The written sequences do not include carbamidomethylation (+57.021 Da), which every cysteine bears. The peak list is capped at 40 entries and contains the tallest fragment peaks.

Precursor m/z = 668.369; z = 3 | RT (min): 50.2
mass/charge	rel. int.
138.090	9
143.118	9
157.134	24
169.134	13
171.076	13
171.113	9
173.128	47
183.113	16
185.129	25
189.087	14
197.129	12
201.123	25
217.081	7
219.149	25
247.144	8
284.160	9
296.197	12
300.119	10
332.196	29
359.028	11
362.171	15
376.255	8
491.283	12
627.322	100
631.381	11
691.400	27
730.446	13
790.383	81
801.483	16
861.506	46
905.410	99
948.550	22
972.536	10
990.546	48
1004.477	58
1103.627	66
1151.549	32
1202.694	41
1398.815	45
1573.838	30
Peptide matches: {"VTSTESPVVLEGLSIDKTK": "near certain"}
Molecular formula: C87H151N21O32
Calculated mass: 2002.0834 Da
Residues the ladder does not order: V1-T2, S3-S6, P7-V8, G12-L13, S14-I15, K17-K19
Assignments: 1103.627 -> y10, 990.546 -> y9, 173.128 -> a2, 861.506 -> y8, 1398.815 -> y13, 1202.694 -> y11, 691.400 -> y6, 201.123 -> b2, 183.113 -> b2-H2O, 296.197 -> internal-PVV, 491.283 -> y4, 972.536 -> y9-H2O, 284.160 -> internal-SPV, 376.255 -> y3

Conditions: The specimen is from Schistosoma mansoni. Sample details: material: esophageal fragment; time: adult, 45 days after mouse infection. The digestion used trypsin.